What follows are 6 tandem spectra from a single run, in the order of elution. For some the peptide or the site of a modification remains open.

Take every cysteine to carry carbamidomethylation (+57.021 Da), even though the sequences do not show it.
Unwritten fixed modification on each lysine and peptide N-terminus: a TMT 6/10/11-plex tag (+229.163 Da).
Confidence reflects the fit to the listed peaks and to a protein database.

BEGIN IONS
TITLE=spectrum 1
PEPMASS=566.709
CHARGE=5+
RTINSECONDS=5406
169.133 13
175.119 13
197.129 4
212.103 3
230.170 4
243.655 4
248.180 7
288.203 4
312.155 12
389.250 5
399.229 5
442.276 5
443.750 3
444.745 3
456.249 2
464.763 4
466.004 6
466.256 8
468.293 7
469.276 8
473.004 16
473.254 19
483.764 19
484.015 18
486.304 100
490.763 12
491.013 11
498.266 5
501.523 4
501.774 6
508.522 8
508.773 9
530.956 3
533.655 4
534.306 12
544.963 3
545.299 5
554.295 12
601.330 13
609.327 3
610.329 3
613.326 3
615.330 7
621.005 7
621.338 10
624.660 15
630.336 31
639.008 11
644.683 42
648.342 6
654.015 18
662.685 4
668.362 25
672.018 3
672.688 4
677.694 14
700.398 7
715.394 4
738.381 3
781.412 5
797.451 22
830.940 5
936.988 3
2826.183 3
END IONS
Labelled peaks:
169.133,internal PV-CO
175.119,y1
197.129,internal PV
212.103,internal PN
230.170,whole tag
243.655,y4^2
288.203,y2
312.155,internal PVD
389.250,y3
399.229,y7^2
456.249,b6-NH3^2
464.763,b6^2
468.293,y4-H2O
469.276,y4-NH3
486.304,y4
601.330,y5
610.329,y17^3
613.326,b9^2
630.336,b15^3
654.015,b16^3
677.694,b17^3
700.398,y6
715.394,b4
781.412,b20^3
797.451,y7
830.940,b13-NH3^2
Call: AREEGRAPEQRPAPNAAPVDPTLR picked at isotope +2
Assignment confidence: high
Mods: only the fixed ones
Share of listed intensity explained: 48%

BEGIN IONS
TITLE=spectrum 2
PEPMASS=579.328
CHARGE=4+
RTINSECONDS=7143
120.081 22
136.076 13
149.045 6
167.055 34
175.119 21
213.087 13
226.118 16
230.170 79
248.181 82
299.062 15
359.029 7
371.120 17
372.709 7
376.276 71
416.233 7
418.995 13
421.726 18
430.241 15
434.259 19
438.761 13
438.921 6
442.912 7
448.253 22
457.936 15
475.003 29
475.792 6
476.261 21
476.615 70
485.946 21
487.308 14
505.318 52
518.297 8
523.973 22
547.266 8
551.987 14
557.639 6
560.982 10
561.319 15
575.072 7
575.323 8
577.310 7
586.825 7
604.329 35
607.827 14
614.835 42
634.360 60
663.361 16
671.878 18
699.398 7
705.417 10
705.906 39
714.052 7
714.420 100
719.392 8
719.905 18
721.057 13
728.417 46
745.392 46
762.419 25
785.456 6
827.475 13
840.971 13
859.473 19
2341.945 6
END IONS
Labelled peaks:
120.081,Imm-F
226.118,internal PQ
230.170,whole tag
372.709,y4-H2O^2
376.276,y1
421.726,y5-NH3^2
430.241,y5^2
448.253,b10^3
485.946,b11^3
487.308,y2-H2O
505.318,y2
518.297,b12^3
560.982,b13^3
561.319,b13^3+i
575.072,prec-NH3^4
575.323,prec-NH3^4+i
614.835,b9-NH3^2
634.360,y3
663.361,b10-NH3^2
671.878,b10^2
719.905,b11-NH3^2
728.417,b11^2
745.392,y4-NH3
762.419,y4
840.971,b13^2
859.473,y5
Call: LREFEGR(+14.02)GGPLPQEEK
Assignment confidence: very low
Alternative assignments: LR(+14.02)EFEGRGGPLPQEEK - very low
The doubt is over which residue is modified.

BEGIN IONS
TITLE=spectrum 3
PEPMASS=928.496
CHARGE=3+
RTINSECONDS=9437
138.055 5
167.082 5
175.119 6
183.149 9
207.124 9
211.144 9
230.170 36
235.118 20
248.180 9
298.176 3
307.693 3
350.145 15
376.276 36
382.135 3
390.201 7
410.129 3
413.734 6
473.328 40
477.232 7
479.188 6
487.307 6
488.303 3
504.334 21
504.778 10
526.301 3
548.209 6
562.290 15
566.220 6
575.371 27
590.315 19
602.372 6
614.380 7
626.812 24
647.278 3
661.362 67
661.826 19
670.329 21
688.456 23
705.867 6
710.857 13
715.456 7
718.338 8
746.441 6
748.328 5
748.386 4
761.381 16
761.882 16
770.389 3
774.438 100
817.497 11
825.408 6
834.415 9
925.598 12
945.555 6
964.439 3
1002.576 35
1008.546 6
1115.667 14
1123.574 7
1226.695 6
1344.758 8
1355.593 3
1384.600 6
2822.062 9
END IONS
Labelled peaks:
183.149,internal LP-CO
207.124,internal PH-CO
211.144,internal LP
230.170,whole tag
235.118,internal PH
350.145,internal PHD
376.276,y1
382.135,internal HDE
390.201,b1
477.232,b2
479.188,internal PHDE
487.307,y2-NH3
504.334,y2
504.778,b7^2
562.290,b8^2
566.220,internal PHDES
575.371,y3
590.315,b3
626.812,b9^2
670.329,b10^2
688.456,y4
710.857,b11-H2O^2
746.441,a5
761.381,b12-H2O^2
761.882,b12-H2O^2+i
770.389,b12^2
774.438,b5
817.497,y5
825.408,b13-H2O^2
834.415,b13^2
945.555,y6
1002.576,y7
1008.546,b7
1115.667,y8
1123.574,b8
1226.695,y9-NH3
1344.758,y10
Call: CSLALPHDESVTQLGQELAQK picked at isotope +1
Assignment confidence: high
Mods: only the fixed ones
Share of listed intensity explained: 70%

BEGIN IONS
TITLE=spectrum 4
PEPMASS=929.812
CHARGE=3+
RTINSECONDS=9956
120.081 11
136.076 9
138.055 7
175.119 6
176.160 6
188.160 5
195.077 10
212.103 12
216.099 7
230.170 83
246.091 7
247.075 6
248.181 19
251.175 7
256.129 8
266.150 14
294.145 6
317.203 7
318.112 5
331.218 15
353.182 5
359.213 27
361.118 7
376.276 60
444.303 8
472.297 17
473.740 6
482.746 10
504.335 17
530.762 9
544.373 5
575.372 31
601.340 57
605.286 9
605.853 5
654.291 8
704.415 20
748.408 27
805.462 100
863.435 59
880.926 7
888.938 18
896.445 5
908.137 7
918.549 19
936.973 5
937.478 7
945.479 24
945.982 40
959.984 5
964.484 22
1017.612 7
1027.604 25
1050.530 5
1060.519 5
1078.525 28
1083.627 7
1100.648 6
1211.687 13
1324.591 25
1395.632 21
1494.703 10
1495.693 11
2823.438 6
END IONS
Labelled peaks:
120.081,Imm-F
216.099,internal TN
230.170,whole tag
246.091,internal NM
247.075,internal MD
318.112,internal MDA
331.218,a1
359.213,b1
361.118,internal NMD
376.276,y1
444.303,a2
472.297,b2
504.335,y2
575.372,y3
601.340,b3
704.415,y4
748.408,b4
805.462,y5
863.435,b5
908.137,prec-CH4SO^3
918.549,y6
964.484,b6
1017.612,y7
1050.530,a7
1060.519,b7-H2O
1078.525,b7
1100.648,y8-CH4SO
1324.591,b9
1395.632,b10
1494.703,b11
Call: ELEFDTNMDAVQM(+15.99)VITEAQK picked at isotope +1
Assignment confidence: fairly high
Mods: oxidation on M13
Share of listed intensity explained: 67%

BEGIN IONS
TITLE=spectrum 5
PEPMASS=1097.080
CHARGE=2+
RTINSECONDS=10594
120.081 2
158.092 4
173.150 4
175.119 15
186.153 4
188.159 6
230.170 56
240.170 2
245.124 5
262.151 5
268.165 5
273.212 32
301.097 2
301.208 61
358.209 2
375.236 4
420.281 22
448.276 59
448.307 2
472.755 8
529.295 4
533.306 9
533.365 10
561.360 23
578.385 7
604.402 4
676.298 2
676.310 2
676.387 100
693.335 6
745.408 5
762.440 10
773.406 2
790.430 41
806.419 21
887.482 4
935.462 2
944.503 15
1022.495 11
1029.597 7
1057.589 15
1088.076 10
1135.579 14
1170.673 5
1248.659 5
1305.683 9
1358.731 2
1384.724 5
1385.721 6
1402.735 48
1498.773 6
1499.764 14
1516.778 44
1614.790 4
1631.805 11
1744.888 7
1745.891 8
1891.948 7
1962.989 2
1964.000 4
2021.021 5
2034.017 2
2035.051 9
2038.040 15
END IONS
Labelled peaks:
120.081,Imm-F
158.092,y1-NH3
175.119,y1
230.170,whole tag
245.124,y2-NH3
262.151,y2
268.165,internal PGI
273.212,a1
301.208,b1
358.209,y3-NH3
375.236,y3
420.281,a2
448.276,b2
533.306,y5
533.365,a3
561.360,b3
676.310,y6-NH3
676.387,b4
693.335,y6
762.440,a5
773.406,b5-NH3
790.430,b5
806.419,y7
887.482,b6
935.462,y8
944.503,b7
1022.495,y9
1029.597,a8
1057.589,b8
1088.076,prec-NH3^2
1135.579,y10
1170.673,b9
1248.659,y11
1305.683,y12
1384.724,y13-H2O
1385.721,y13-NH3
1402.735,y13
1498.773,y14-H2O
1499.764,y14-NH3
1516.778,y14
1614.790,y15-NH3
1631.805,y15
1744.888,y16
1745.891,y16+i
1891.948,y17
Call: AFLDNPGILSELCGTLSR picked at isotope +1
Assignment confidence: high
Mods: only the fixed ones
Share of listed intensity explained: 89%

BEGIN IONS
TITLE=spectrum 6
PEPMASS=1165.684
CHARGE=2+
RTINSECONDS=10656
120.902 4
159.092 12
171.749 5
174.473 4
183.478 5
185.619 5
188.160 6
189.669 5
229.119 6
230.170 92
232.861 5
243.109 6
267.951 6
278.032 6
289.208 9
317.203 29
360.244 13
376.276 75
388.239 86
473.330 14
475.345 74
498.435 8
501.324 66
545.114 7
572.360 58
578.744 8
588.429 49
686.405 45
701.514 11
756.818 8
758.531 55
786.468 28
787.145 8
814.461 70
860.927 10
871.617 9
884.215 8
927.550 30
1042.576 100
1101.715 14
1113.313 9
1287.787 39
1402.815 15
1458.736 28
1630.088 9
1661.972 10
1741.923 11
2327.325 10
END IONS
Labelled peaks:
159.092,Imm-W
229.119,internal ID
230.170,whole tag
243.109,internal NQ
289.208,a1
317.203,b1
360.244,a2
376.276,y1
388.239,b2
473.330,a3
475.345,y2
501.324,b3
572.360,b4
588.429,y3
686.405,b5
701.514,y4
758.531,y5
786.468,a6
814.461,b6
871.617,y6
927.550,b7
1042.576,b8
1101.715,y8
1287.787,y9
1402.815,y10
1458.736,b11
1741.923,b14
Call: SALANQIDWTEIGLIVK picked at isotope +1
Assignment confidence: high
Mods: only the fixed ones
Share of listed intensity explained: 88%

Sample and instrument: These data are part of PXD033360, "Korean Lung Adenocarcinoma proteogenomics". Sample: Homo sapiens. Sample details: material: lung tissue; clinical group: never-smoker lung adenocarcinoma without EGFR or ALK alteration; extract: tryptic peptides, high-pH reversed-phase fraction, global proteome; fraction: 13. Digestion enzyme: trypsin. Acquisition details: instrument Q Exactive, fragmentation HCD.